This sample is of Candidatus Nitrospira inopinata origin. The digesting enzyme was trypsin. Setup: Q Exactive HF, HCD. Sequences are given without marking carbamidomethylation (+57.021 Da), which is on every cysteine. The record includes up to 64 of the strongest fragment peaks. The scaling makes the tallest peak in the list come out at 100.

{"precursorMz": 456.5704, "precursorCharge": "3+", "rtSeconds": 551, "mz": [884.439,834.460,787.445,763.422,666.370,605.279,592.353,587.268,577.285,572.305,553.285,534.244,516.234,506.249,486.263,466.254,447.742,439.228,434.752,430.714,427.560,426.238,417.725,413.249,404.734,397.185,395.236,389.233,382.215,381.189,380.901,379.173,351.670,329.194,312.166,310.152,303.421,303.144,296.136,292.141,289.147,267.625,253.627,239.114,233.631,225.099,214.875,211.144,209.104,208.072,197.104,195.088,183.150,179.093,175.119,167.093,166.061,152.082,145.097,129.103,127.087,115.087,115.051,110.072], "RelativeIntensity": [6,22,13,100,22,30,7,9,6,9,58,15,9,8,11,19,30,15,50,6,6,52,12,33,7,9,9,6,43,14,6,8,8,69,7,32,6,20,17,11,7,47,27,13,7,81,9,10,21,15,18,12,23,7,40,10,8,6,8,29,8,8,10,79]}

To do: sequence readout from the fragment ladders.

Converting the precursor at m/z 456.5704 (3+) to neutral mass gives 1366.689 Da.

Here is the y series, read from the C-terminus and starting from water plus a proton (19.018):
y1 175.119: +156.101 = R
y3 329.194: +154.075 = maybe G + P; order not shown
y4 466.254: +137.060 = H
y5 553.285: +87.031 = S
y6 666.370: +113.085 = L/I
y7 763.422: +97.052 = P
y8 834.460: +71.038 = A
Step from the last y ion to MH+: 533.24 = a gap of unknown composition

The b ladder begins at 1.007 (a proton) and is read from the N-terminus:
b2 225.099: +224.092 = maybe H + S; order not shown
b3 296.136: +71.037 = A
b4 397.185: +101.049 = T
b5 534.244: +137.059 = H
b6 605.279: +71.035 = A

So far the sequence reads [224.092]ATHAPLSH[154.075]R, with masses in place of the unread parts. L = Leu or Ile.

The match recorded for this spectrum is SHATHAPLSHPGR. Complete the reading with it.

- SH: calculated 224.091, observed 224.092
- PG: calculated 154.074, observed 154.075
Total: 1366.685 Da calculated, 1366.689 Da from the precursor.

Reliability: very high, 99%
Peaks accounted for:
* 110.072 = immonium H
* 175.119 = y_1
* 183.150 = internal PL-CO
* 197.104 = a_2
* 209.104 = internal HA
* 211.144 = internal PL
* 225.099 = b_2
* 233.631 = y_4^2+
* 239.114 = internal TH
* 267.625 = b_5^2+
* 292.141 = internal HPG
* 296.136 = b_3
* 303.144 = b_6^2+
* 310.152 = internal HAT
* 312.166 = y_3-NH3
* 329.194 = y_3
* 351.670 = b_7^2+
* 379.173 = b_4-H2O
* 381.189 = internal ATHA
* 382.215 = y_7^2+
* 397.185 = b_4
* 427.560 = y_12^3+
* 466.254 = y_4
* 486.263 = y_9^2+
* 506.249 = a_5
* 516.234 = b_5-H2O
* 534.244 = b_5
* 553.285 = y_5
* 572.305 = y_11^2+
* 577.285 = a_6
* 587.268 = b_6-H2O
* 605.279 = b_6
* 666.370 = y_6
* 763.422 = y_7
* 834.460 = y_8
* 884.439 = b_9-H2O